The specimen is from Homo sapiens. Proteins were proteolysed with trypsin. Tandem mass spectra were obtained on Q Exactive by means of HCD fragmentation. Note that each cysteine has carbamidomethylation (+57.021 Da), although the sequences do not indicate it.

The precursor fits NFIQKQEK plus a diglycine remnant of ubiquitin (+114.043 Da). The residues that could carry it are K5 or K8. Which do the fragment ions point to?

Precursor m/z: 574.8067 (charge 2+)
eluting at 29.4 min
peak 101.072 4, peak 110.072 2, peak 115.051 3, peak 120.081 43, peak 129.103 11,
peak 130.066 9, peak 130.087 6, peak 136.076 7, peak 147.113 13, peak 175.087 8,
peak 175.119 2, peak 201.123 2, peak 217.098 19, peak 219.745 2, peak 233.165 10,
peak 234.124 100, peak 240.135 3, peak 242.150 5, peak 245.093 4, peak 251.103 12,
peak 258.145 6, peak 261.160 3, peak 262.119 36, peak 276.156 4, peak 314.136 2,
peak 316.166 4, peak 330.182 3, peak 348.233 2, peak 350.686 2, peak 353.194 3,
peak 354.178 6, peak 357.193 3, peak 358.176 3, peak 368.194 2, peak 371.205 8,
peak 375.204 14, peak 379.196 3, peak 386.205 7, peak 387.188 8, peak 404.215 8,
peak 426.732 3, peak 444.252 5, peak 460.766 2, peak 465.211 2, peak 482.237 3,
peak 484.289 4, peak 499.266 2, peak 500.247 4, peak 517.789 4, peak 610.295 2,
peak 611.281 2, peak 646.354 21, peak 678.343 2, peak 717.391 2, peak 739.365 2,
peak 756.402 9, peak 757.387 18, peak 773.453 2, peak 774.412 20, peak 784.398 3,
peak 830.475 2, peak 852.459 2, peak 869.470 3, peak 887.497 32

Answer: K5 (NFIQK(gg)QEK). When tested against y1 at 147.113, y2 at 276.156 and y3 at 404.215, the placement at K5 holds and the placement at K8 does not.

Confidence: near certain, 99%
Peak labels: 147.113: y1 | 276.156: y2 | 404.215: y3 | 646.354: y4 | 774.412: y5 | 887.497: y6 | 444.252: y6++ | 517.789: y7++ | 262.119: b2 | 375.204: b3 | 129.103: y1-H2O | 130.087: y1-NH3 | 258.145: y2-H2O | 386.205: y3-H2O | 387.188: y3-NH3 | 756.402: y5-H2O | 757.387: y5-NH3 | 379.196: y5-NH3++ | 245.093: b2-NH3 | 357.193: b3-H2O | 358.176: b3-NH3 | 234.124: a2 | 233.165: int FI-CO | 242.150: int IQ | 261.160: int FI | 371.205: int QK(gg) | 482.237: int K(gg)QE-H2O | 484.289: int IQK(gg) | 499.266: int QK(gg)Q | 500.247: int K(gg)QE | 101.072: Imm-Q | 120.081: Imm-F